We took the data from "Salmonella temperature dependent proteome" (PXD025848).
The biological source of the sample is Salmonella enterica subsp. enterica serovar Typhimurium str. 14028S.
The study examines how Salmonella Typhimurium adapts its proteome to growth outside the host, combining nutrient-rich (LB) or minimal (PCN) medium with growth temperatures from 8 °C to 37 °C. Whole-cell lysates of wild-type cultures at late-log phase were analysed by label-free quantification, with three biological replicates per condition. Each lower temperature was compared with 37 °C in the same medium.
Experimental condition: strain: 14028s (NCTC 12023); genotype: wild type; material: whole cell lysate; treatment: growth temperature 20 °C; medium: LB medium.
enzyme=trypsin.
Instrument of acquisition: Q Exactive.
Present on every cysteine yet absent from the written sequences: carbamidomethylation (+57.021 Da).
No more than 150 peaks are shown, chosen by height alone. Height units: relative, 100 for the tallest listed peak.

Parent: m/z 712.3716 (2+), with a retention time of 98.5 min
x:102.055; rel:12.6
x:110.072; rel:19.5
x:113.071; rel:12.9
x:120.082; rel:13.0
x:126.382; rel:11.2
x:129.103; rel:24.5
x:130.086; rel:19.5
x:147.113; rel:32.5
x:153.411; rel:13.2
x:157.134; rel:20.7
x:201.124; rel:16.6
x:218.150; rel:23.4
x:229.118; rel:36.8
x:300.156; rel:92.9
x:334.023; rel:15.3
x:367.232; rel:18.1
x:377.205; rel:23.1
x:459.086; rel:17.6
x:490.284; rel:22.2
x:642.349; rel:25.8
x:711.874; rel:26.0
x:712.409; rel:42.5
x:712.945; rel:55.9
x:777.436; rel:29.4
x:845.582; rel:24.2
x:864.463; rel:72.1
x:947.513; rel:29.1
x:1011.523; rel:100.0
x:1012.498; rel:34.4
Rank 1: IDAIM[+15.9949]SSLSITEK
P(correct): 0.99
Mods: oxidation on M5
Chemical formula: C60H106N14O23S
Calculated monoisotopic mass: 1422.7276 Da
Precursor error: +0.7 ppm
Bonds covered: 8 of 12
Order taken from the database: I1-D2, S7-S9, T11-E12
Identified fragments: y1 at 147.113 | y3 at 377.205 | y4 at 490.284 | y7 at 777.436 | y8 at 864.463 | y9 at 1011.523 | b2 at 229.118 | b3 at 300.156 | y1-H2O at 129.103 | y1-NH3 at 130.086 | a2 at 201.124 | imm(E) at 102.055